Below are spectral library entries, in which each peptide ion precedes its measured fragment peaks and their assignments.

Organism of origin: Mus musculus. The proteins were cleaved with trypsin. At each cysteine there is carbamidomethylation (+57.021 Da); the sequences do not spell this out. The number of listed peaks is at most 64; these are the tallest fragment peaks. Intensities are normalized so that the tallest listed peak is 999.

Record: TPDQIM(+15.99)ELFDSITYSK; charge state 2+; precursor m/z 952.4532
MZ 1463.716 rel 170 assignment y12 M+1
MZ 1462.710 rel 105 assignment y12
MZ 1399.732 rel 199
MZ 1398.710 rel 166 assignment y12-CH4SO
MZ 1349.625 rel 400 assignment y11
MZ 1285.631 rel 505 assignment y11-CH4SO
MZ 1202.596 rel 400 assignment y10
MZ 1073.553 rel 363 assignment y9
MZ 995.497 rel 98
MZ 960.466 rel 661 assignment y8
MZ 944.440 rel 212 assignment b8
MZ 943.948 rel 146 assignment precursor-NH3^2
MZ 926.437 rel 87 assignment b8-H2O
MZ 920.449 rel 190 assignment precursor-CH4SO^2
MZ 902.420 rel 241
MZ 901.927 rel 112 assignment y15^2
MZ 843.388 rel 100
MZ 831.359 rel 203 assignment b7
MZ 813.397 rel 354 assignment y7
MZ 787.382 rel 93 assignment y13-NH3^2
MZ 754.352 rel 88
MZ 730.309 rel 106 assignment internal-PDQIM(+15.99)E
MZ 702.317 rel 141 assignment b6
MZ 698.370 rel 498 assignment y6
MZ 684.305 rel 119 assignment b6-H2O
MZ 611.339 rel 128 assignment y5
MZ 601.268 rel 116 assignment internal-PDQIM(+15.99)
MZ 555.276 rel 431 assignment b5
MZ 538.257 rel 112
MZ 537.265 rel 154 assignment b5-H2O
MZ 527.283 rel 324 assignment a5
MZ 520.237 rel 87
MZ 501.198 rel 86
MZ 498.255 rel 923 assignment y4
MZ 454.233 rel 226
MZ 442.193 rel 999 assignment b4
MZ 426.233 rel 109
MZ 425.168 rel 138 assignment b4-NH3
MZ 424.181 rel 151 assignment b4-H2O
MZ 414.199 rel 142 assignment a4
MZ 397.209 rel 643 assignment y3
MZ 390.169 rel 141 assignment internal-IM(+15.99)E
MZ 341.145 rel 664 assignment internal-PDQ
MZ 331.161 rel 354
MZ 314.134 rel 360 assignment b3
MZ 296.124 rel 190 assignment b3-H2O
MZ 279.134 rel 174
MZ 277.086 rel 98 assignment internal-M(+15.99)E
MZ 244.092 rel 390 assignment internal-DQ
MZ 237.123 rel 104
MZ 234.145 rel 809 assignment y2
MZ 216.135 rel 172 assignment y2-H2O
MZ 213.087 rel 281 assignment internal-PD
MZ 199.108 rel 318 assignment b2
MZ 197.128 rel 85
MZ 171.113 rel 350 assignment a2
MZ 155.081 rel 99
MZ 147.113 rel 304 assignment y1
MZ 136.076 rel 397 assignment Imm-Y
MZ 130.086 rel 132 assignment y1-NH3
MZ 129.102 rel 354 assignment y1-H2O
MZ 120.081 rel 242 assignment Imm-F
MZ 110.071 rel 90
MZ 101.072 rel 99 assignment Imm-Q
Conf.: 99%

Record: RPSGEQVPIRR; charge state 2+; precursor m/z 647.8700
MZ 1138.589 rel 83
MZ 1121.605 rel 72 assignment y10-NH3
MZ 1120.623 rel 291 assignment b10
MZ 1103.603 rel 36 assignment b10-NH3
MZ 1078.600 rel 229
MZ 1010.480 rel 38
MZ 964.522 rel 22 assignment b9
MZ 957.473 rel 708
MZ 940.449 rel 136
MZ 939.463 rel 38
MZ 921.359 rel 26
MZ 897.415 rel 27
MZ 885.489 rel 44
MZ 754.383 rel 44 assignment b7
MZ 741.397 rel 29
MZ 687.380 rel 66
MZ 639.360 rel 837 assignment precursor-NH3^2
MZ 638.867 rel 597 assignment precursor-H2O^2
MZ 631.326 rel 33
MZ 630.349 rel 161
MZ 629.861 rel 47
MZ 626.859 rel 173
MZ 625.810 rel 32
MZ 617.853 rel 414
MZ 609.343 rel 69
MZ 608.852 rel 53
MZ 608.249 rel 30
MZ 607.255 rel 26
MZ 584.348 rel 146
MZ 579.250 rel 38
MZ 576.778 rel 21
MZ 569.820 rel 724 assignment y10^2
MZ 561.307 rel 111 assignment y10-NH3^2
MZ 560.816 rel 170 assignment b10^2
MZ 527.255 rel 27 assignment b5
MZ 438.237 rel 26
MZ 406.232 rel 24
MZ 389.149 rel 87
MZ 375.237 rel 56
MZ 374.252 rel 69
MZ 338.182 rel 999
MZ 325.150 rel 27
MZ 321.156 rel 60
MZ 318.112 rel 26
MZ 262.150 rel 27
MZ 256.096 rel 21
MZ 254.161 rel 23 assignment b2
MZ 248.159 rel 23
MZ 246.154 rel 33
MZ 216.100 rel 21
MZ 213.377 rel 23
MZ 206.093 rel 32
MZ 200.103 rel 46
MZ 175.119 rel 819 assignment y1
MZ 158.092 rel 67 assignment y1-NH3
MZ 157.108 rel 136 assignment y1-H2O
MZ 147.113 rel 46
MZ 140.082 rel 21
MZ 136.075 rel 82
MZ 130.086 rel 26
MZ 129.102 rel 106
MZ 115.087 rel 36
MZ 112.088 rel 48 assignment Imm-R-NH3
MZ 110.072 rel 27
Conf.: 98%

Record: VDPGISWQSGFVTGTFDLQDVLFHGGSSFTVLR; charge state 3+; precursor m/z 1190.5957
MZ 1775.941 rel 98 assignment y16
MZ 1662.855 rel 111 assignment y15
MZ 1544.758 rel 285 assignment y28^2
MZ 1534.811 rel 157 assignment y14
MZ 1501.241 rel 160 assignment y27^2
MZ 1420.791 rel 102
MZ 1419.768 rel 220 assignment y13
MZ 1409.162 rel 105
MZ 1408.218 rel 127 assignment y26^2
MZ 1399.692 rel 262 assignment y26-NH3^2
MZ 1399.205 rel 81 assignment y26-H2O^2
MZ 1344.174 rel 491 assignment y25^2
MZ 1320.706 rel 411 assignment y12
MZ 1300.660 rel 316 assignment y24^2
MZ 1272.156 rel 113 assignment y23^2
MZ 1207.622 rel 591 assignment y11
MZ 1198.622 rel 282 assignment y22^2
MZ 1149.083 rel 484 assignment y21^2
MZ 1120.211 rel 90
MZ 1119.230 rel 546 assignment y31^3
MZ 1113.557 rel 177
MZ 1098.560 rel 287 assignment y20^2
MZ 1070.054 rel 90 assignment y19^2
MZ 1060.551 rel 798 assignment y10
MZ 1059.527 rel 143
MZ 1019.522 rel 89 assignment y18^2
MZ 970.468 rel 77 assignment b9
MZ 960.450 rel 127
MZ 945.984 rel 78 assignment y17^2
MZ 923.494 rel 999 assignment y9
MZ 888.478 rel 160 assignment y16^2
MZ 883.431 rel 170 assignment b8
MZ 878.386 rel 77
MZ 866.474 rel 208 assignment y8
MZ 755.371 rel 199 assignment b7
MZ 737.363 rel 103 assignment b7-H2O
MZ 710.393 rel 107 assignment y13^2
MZ 669.334 rel 264 assignment internal-PGISWQ
MZ 660.858 rel 80 assignment y12^2
MZ 604.312 rel 88 assignment y11^2
MZ 569.292 rel 178 assignment b6
MZ 558.304 rel 79
MZ 541.279 rel 132 assignment internal-PGISW
MZ 530.780 rel 221 assignment y10^2
MZ 523.267 rel 90
MZ 513.283 rel 102
MZ 482.260 rel 329 assignment b5
MZ 454.267 rel 107 assignment a5
MZ 402.177 rel 105 assignment internal-SWQ
MZ 383.192 rel 121 assignment internal-DPGI
MZ 369.176 rel 369 assignment b4
MZ 355.198 rel 370 assignment internal-PGIS
MZ 337.186 rel 197
MZ 288.204 rel 88 assignment y2
MZ 274.119 rel 114 assignment internal-SW
MZ 270.109 rel 155 assignment internal-DPG
MZ 268.165 rel 342 assignment internal-PGI
MZ 240.170 rel 364
MZ 175.119 rel 211 assignment y1
MZ 172.108 rel 103
MZ 159.092 rel 99 assignment Imm-W
MZ 155.081 rel 475 assignment internal-PG
MZ 120.081 rel 117 assignment Imm-F
MZ 110.072 rel 95 assignment Imm-H
Conf.: 99%

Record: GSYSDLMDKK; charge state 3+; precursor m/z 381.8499
MZ 836.416 rel 142 assignment y7
MZ 795.410 rel 74
MZ 749.386 rel 112 assignment y6
MZ 658.350 rel 207
MZ 653.369 rel 43
MZ 649.346 rel 41
MZ 634.358 rel 114 assignment y5
MZ 608.315 rel 57
MZ 562.299 rel 166
MZ 558.278 rel 39
MZ 554.302 rel 57
MZ 530.281 rel 37
MZ 527.788 rel 46
MZ 521.275 rel 173 assignment y4
MZ 500.244 rel 36 assignment y8^2
MZ 470.271 rel 36
MZ 462.231 rel 49
MZ 443.247 rel 38
MZ 418.712 rel 109 assignment y7^2
MZ 390.234 rel 88 assignment y3
MZ 376.220 rel 61
MZ 366.129 rel 38 assignment internal-YSD
MZ 357.186 rel 36
MZ 333.186 rel 37
MZ 329.194 rel 53
MZ 316.150 rel 45 assignment internal-SDL
MZ 312.178 rel 53
MZ 275.207 rel 185 assignment y2
MZ 260.195 rel 43
MZ 258.143 rel 46
MZ 251.103 rel 48
MZ 244.130 rel 59
MZ 229.117 rel 35
MZ 226.119 rel 50
MZ 223.107 rel 267
MZ 217.081 rel 43
MZ 211.143 rel 42
MZ 203.066 rel 50
MZ 201.123 rel 146
MZ 199.180 rel 56
MZ 197.128 rel 42
MZ 187.144 rel 85
MZ 183.149 rel 186
MZ 183.112 rel 37
MZ 178.086 rel 41
MZ 175.119 rel 146
MZ 175.070 rel 36
MZ 173.128 rel 427
MZ 169.133 rel 50
MZ 159.091 rel 71
MZ 157.061 rel 50
MZ 155.081 rel 44
MZ 147.113 rel 205 assignment y1
MZ 145.061 rel 110 assignment b2
MZ 136.076 rel 999 assignment Imm-Y
MZ 130.086 rel 134 assignment y1-NH3
MZ 129.102 rel 406 assignment y1-H2O
MZ 120.081 rel 287
MZ 119.049 rel 38
MZ 117.066 rel 160 assignment a2
MZ 110.072 rel 180
MZ 104.053 rel 58 assignment Imm-M
MZ 102.055 rel 50
MZ 101.071 rel 38
Conf.: 99%

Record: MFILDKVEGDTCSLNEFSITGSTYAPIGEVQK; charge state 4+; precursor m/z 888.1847
MZ 1350.698 rel 97 assignment y13
MZ 1314.672 rel 42
MZ 1249.635 rel 167
MZ 1231.616 rel 43 assignment b11-H2O
MZ 1213.611 rel 36
MZ 1192.619 rel 58 assignment y11
MZ 1156.599 rel 34
MZ 1149.554 rel 42
MZ 1148.568 rel 77 assignment b10
MZ 1105.608 rel 73
MZ 1035.468 rel 61 assignment b18-NH3^2
MZ 1033.540 rel 37 assignment b9
MZ 1004.542 rel 239 assignment y9
MZ 976.522 rel 120 assignment b8
MZ 927.914 rel 62
MZ 926.930 rel 115 assignment b16^2
MZ 918.418 rel 42 assignment b16-NH3^2
MZ 847.479 rel 99 assignment b7
MZ 841.477 rel 382 assignment y8
MZ 770.440 rel 999 assignment y7
MZ 695.353 rel 36
MZ 694.331 rel 47
MZ 673.391 rel 70 assignment y6
MZ 625.319 rel 46 assignment b11^2
MZ 624.334 rel 57 assignment internal-PIGEVQ
MZ 620.309 rel 46 assignment b5
MZ 573.266 rel 31
MZ 567.315 rel 32
MZ 560.304 rel 247 assignment y5
MZ 505.288 rel 34 assignment b4
MZ 496.276 rel 72 assignment internal-PIGEV
MZ 460.181 rel 50
MZ 421.244 rel 49 assignment y8^2
MZ 397.208 rel 111 assignment internal-PIGE
MZ 392.201 rel 210 assignment b3
MZ 391.162 rel 56 assignment internal-NEF
MZ 385.724 rel 240 assignment y7^2
MZ 374.241 rel 121 assignment y3
MZ 329.145 rel 34
MZ 311.135 rel 41
MZ 279.116 rel 459 assignment b2
MZ 275.171 rel 61 assignment y2
MZ 265.117 rel 37 assignment internal-TY
MZ 258.144 rel 50 assignment y2-NH3
MZ 257.161 rel 37 assignment y2-H2O
MZ 251.121 rel 453 assignment a2
MZ 244.092 rel 112 assignment internal-NE
MZ 237.123 rel 36 assignment internal-TY-CO
MZ 235.108 rel 32 assignment internal-FS
MZ 228.134 rel 48 assignment internal-LN
MZ 228.098 rel 57
MZ 226.082 rel 33 assignment internal-NE-H2O
MZ 211.144 rel 51 assignment internal-PI
MZ 206.100 rel 67
MZ 201.123 rel 38 assignment internal-SL
MZ 183.149 rel 111 assignment internal-PI-CO
MZ 173.128 rel 70 assignment internal-SL-CO
MZ 159.077 rel 42 assignment internal-TG
MZ 147.112 rel 62 assignment y1
MZ 136.076 rel 424 assignment Imm-Y
MZ 133.043 rel 67 assignment Imm-C(cam)
MZ 129.102 rel 80 assignment y1-H2O
MZ 120.081 rel 179 assignment Imm-F
MZ 104.053 rel 86 assignment Imm-M
Conf.: 99%

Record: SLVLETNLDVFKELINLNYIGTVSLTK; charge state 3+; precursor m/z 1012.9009
MZ 1677.938 rel 77 assignment y15
MZ 1601.869 rel 103 assignment b14
MZ 1548.913 rel 64 assignment y14
MZ 1488.803 rel 117 assignment b13
MZ 1435.811 rel 130 assignment y13
MZ 1418.787 rel 74 assignment y25^2
MZ 1369.251 rel 90 assignment y24^2
MZ 1322.729 rel 351 assignment y12
MZ 1321.620 rel 59
MZ 1312.703 rel 120 assignment y23^2
MZ 1304.684 rel 61
MZ 1302.691 rel 62
MZ 1288.674 rel 54
MZ 1248.189 rel 63 assignment y22^2
MZ 1208.690 rel 145 assignment y11
MZ 1189.612 rel 92
MZ 1095.604 rel 397 assignment y10
MZ 1084.592 rel 73 assignment b10
MZ 1084.107 rel 57 assignment y19^2
MZ 1078.570 rel 74 assignment y10-NH3
MZ 1076.530 rel 57
MZ 985.519 rel 52 assignment b9
MZ 981.557 rel 306 assignment y9
MZ 948.467 rel 64
MZ 947.473 rel 59
MZ 904.003 rel 51
MZ 870.479 rel 72
MZ 845.470 rel 58
MZ 819.490 rel 92
MZ 818.497 rel 381 assignment y8
MZ 785.400 rel 65
MZ 745.404 rel 77
MZ 705.414 rel 571 assignment y7
MZ 686.340 rel 52
MZ 648.395 rel 63 assignment y6
MZ 571.306 rel 52
MZ 547.344 rel 96 assignment y5
MZ 542.315 rel 98 assignment b5
MZ 505.240 rel 51 assignment internal-NLNY
MZ 448.275 rel 327 assignment y4
MZ 444.206 rel 54 assignment internal-TNLD
MZ 413.275 rel 100 assignment b4
MZ 361.244 rel 80 assignment y3
MZ 330.167 rel 53
MZ 300.191 rel 721 assignment b3
MZ 276.170 rel 66 assignment internal-FK
MZ 255.170 rel 127
MZ 248.160 rel 131 assignment y2
MZ 243.134 rel 111 assignment internal-LE
MZ 240.133 rel 54
MZ 228.134 rel 164 assignment internal-NL
MZ 216.097 rel 54 assignment internal-TN
MZ 215.139 rel 75 assignment internal-LT
MZ 213.159 rel 153 assignment internal-LV
MZ 201.123 rel 999 assignment b2
MZ 200.138 rel 91 assignment internal-NL-CO
MZ 185.165 rel 114 assignment internal-LV-CO
MZ 173.128 rel 592 assignment a2
MZ 159.091 rel 55
MZ 147.113 rel 114 assignment y1
MZ 136.076 rel 112 assignment Imm-Y
MZ 130.086 rel 59 assignment y1-NH3
MZ 129.102 rel 246 assignment y1-H2O
MZ 120.081 rel 243 assignment Imm-F
Conf.: 99%